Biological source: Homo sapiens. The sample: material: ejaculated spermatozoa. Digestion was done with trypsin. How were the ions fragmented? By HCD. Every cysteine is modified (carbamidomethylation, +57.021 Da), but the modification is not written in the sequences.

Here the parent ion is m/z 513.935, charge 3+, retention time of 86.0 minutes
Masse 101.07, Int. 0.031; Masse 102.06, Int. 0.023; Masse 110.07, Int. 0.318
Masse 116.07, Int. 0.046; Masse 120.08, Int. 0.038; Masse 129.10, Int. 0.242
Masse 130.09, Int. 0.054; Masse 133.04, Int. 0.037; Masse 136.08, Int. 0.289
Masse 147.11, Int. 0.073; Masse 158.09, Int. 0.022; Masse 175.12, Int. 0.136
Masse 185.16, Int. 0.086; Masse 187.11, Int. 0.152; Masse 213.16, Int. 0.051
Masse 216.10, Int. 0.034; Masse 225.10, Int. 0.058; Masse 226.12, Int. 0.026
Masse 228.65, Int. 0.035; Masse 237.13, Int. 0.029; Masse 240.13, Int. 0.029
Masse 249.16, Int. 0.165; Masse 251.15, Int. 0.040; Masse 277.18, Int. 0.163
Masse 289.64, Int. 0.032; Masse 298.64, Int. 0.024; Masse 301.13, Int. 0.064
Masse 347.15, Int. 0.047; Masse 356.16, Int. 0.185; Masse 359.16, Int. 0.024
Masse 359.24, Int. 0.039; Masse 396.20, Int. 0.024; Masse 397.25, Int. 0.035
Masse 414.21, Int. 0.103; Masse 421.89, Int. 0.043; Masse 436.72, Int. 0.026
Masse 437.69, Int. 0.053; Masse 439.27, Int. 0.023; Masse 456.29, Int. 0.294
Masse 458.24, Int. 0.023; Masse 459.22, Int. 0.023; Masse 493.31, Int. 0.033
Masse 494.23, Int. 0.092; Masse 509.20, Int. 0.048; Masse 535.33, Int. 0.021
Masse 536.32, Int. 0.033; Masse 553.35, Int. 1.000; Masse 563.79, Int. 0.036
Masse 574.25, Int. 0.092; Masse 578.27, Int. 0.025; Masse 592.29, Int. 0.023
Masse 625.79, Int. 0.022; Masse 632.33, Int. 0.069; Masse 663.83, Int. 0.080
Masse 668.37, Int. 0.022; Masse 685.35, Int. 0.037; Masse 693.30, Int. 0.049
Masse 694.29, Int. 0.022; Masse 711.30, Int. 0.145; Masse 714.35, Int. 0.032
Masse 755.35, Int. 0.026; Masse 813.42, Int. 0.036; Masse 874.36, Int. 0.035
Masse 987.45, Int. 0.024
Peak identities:
ion	m/z
y1 +R	175.12
y3 +LA	359.24
y4 +P	456.29
y4(2+)	228.65
y5 +P	553.35
y5(2+)	277.18
y6 +D	668.37
y10(2+)	563.79
y11(2+) +H	632.33
y11(3+)	421.89
b3 +LYH	414.21
b7(2+)	436.72
b8 +D	987.45
b8(2+)	494.23
y1-NH3	158.09
y4-NH3	439.27
y5-NH3	536.32
b3-H2O	396.20
a2	249.16
SQ internal	216.10
HS internal	225.10
YH internal	301.13
KDD internal	359.16
Q immonium	101.07
H immonium	110.07
Y immonium	136.08
Possible sequences:
1. LYHSQKDDPPLAR (99%)
Bond coverage: 7 of 12 | Protein: Dynein axonemal heavy chain 8 (DNAH8, Q96JB1) | Location: 497-509 | Protein's organism: Homo sapiens | Residues whose order the peaks leave open: L1-Y2, S4-D7, L11-A12